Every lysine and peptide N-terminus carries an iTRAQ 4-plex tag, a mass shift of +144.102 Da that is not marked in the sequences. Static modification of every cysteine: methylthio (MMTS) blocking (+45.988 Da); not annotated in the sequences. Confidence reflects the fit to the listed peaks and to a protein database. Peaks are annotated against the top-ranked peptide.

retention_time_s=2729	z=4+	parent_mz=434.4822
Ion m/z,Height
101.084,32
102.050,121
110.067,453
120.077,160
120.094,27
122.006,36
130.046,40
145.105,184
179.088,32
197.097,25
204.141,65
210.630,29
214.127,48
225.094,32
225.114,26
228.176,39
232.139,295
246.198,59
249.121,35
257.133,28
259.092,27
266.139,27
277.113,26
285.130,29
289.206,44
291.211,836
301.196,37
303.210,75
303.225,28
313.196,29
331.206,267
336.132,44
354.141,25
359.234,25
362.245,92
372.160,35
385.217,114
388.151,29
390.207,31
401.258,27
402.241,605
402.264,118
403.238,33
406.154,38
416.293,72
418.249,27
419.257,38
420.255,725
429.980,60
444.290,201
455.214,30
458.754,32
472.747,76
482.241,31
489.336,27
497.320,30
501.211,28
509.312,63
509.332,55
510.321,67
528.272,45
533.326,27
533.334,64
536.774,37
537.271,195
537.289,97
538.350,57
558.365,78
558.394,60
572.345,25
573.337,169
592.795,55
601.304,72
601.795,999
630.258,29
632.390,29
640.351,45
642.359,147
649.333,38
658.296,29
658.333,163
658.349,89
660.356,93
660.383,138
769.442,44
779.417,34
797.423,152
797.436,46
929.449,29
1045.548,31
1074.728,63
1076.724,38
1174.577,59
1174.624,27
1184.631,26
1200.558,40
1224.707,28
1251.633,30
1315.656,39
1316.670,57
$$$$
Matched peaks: 291.211: y1, 420.255: y2, 210.630: y2 2+, 533.334: y3, 232.139: b1, 331.206: b2, 444.290: b3, 573.337: b4, 660.356: b5, 797.423: b6, 472.747: b7 2+, 537.271: b8 2+, 601.795: b9 2+, 1315.656: b10, 658.333: b10 2+, 402.241: y2-H2O, 403.238: y2-NH3, 313.196: b2-H2O, 642.359: b5-H2O, 779.417: b6-H2O, 390.207: b6-H2O 2+, 528.272: b8-H2O 2+, 592.795: b9-H2O 2+, 649.333: b10-H2O 2+, 204.141: a1, 303.210: a2, 416.293: a3, 429.980: prec-H2O 4+, 259.092: internal-EE, 285.130: internal-HF, 354.141: internal-ESH, 120.077: Imm-F, 1316.670: b10 13C
Peptide: SVLESHFEELEK 99%
Mods: only the fixed ones; Elemental formula: C72[13C]6H123N17[15N]2O25; Precursor error: -4.8 ppm; Explained intensity: 62%; Bonds covered: 11 of 11; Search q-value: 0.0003; Stretches of unproven order: none

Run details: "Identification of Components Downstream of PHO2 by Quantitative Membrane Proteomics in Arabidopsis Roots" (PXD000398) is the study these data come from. Sample organism: Arabidopsis thaliana. The study searched for proteins downstream of the ubiquitin-conjugating enzyme PHO2 in Arabidopsis roots. It used iTRAQ-labelled quantitative membrane proteomics, comparing wild type and the pho2 mutant under two phosphate growth conditions, with SCX-fractionated replicate sets. Sample conditions: material: root; fraction: SCX fraction 48. Enzymatic digestion was performed using trypsin. MS used: TripleTOF 5600.